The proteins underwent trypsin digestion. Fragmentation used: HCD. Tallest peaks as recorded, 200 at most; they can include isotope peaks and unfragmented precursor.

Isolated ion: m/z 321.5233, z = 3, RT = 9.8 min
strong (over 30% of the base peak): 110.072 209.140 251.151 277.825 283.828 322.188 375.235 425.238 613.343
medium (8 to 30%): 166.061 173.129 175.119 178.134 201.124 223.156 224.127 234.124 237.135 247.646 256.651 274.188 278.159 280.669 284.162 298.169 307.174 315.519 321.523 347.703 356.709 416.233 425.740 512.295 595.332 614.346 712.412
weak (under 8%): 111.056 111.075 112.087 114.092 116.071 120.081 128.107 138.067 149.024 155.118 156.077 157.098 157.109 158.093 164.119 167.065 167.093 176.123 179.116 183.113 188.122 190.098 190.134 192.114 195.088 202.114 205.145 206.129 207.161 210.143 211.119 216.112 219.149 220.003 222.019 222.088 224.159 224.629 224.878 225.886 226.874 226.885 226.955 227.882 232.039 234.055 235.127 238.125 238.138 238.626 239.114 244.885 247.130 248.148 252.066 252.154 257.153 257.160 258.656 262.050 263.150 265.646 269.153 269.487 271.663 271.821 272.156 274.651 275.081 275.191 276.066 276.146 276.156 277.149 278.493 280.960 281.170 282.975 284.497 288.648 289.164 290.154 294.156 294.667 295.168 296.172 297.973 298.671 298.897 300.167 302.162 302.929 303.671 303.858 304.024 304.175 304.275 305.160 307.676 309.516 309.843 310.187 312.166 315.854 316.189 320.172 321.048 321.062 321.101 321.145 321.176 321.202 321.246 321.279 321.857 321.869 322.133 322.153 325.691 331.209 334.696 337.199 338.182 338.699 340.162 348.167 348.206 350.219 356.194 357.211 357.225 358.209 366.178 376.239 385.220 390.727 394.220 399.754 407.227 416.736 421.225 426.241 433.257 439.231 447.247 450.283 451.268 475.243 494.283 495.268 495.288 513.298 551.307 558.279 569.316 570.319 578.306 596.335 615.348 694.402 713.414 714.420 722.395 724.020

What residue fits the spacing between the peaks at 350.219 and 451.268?
Gap 101.049: threonine (T), residue mass 101.048.

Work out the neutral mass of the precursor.
Evaluating 3 × (m/z − 1.00728) gives 961.548 Da.

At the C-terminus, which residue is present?
Arginine (R)

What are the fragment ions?
110.07 (Imm-H) | 111.08 (Imm-H 13C) | 112.09 (Imm-R-NH3) | 157.11 (y_1-H2O) | 158.09 (y_1-NH3) | 173.13 (internal-VT-CO) | 175.12 (y_1) | 176.12 (y_1 13C) | 179.12 (y_3-H2O++) | 183.11 (internal-VT-H2O) | 188.12 (y_3++) | 201.12 (internal-VT) | 209.14 (internal-HV-CO) | 210.14 (internal-HV-CO 13C) | 211.12 (internal-TH-CO) | 223.16 (a_2) | 224.16 (a_2 13C) | 237.14 (internal-HV) | 238.14 (internal-HV 13C) | 239.11 (internal-TH) | 247.65 (y_4-H2O++) | 248.15 (y_4-H2O++ 13C) | 251.15 (b_2) | 252.15 (b_2 13C) | 256.65 (y_4++) | 257.15 (y_4++ 13C) | 257.16 (y_2-NH3) | 274.19 (y_2) | 275.19 (y_2 13C) | 283.83 (y_7+++) | 284.16 (y_7+++ 13C) | 284.50 (y_7+++ 13C2) | 294.67 (b_5++) | 295.17 (b_5++ 13C) | 298.17 (y_5-H2O++) | 298.67 (y_5-H2O++ 13C) | 307.17 (y_5++) | 307.68 (y_5++ 13C) | 315.52 (parent-H2O+++) | 315.85 (parent-H2O+++ 13C) | 316.19 (parent-H2O+++ 13C2) | 320.17 (internal-HVT-H2O) | 321.52 (parent+++) | 321.86 (parent+++ 13C) | 322.15 (internal-THT-H2O) | 338.18 (internal-HVT) | 340.16 (internal-THT) | 347.70 (y_6-H2O++) | 348.21 (y_6-H2O++ 13C) | 350.22 (b_3) | 356.71 (y_6++) | 357.21 (y_6++ 13C) | 357.23 (y_3-H2O) | 358.21 (y_3-NH3) | 375.24 (y_3) | 376.24 (y_3 13C) | 416.23 (y_7-H2O++) | 416.74 (y_7-H2O++ 13C) | 425.24 (y_7++) | 425.74 (y_7++ 13C) | 426.24 (y_7++ 13C2) | 433.26 (b_4-H2O) | 439.23 (internal-VTHT) | 451.27 (b_4) | 475.24 (internal-HVTH) | 494.28 (y_4-H2O) | 495.27 (y_4-NH3) | 495.29 (y_4-H2O 13C) | 512.30 (y_4) | 513.30 (y_4 13C) | 595.33 (y_5-H2O) | 596.34 (y_5-H2O 13C) | 613.34 (y_5) | 614.35 (y_5 13C) | 615.35 (y_5 13C2) | 694.40 (y_6-H2O) | 712.41 (y_6) | 713.41 (y_6 13C) | 714.42 (y_6 13C2)

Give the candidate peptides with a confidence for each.
LHVTHTVR, probability 99%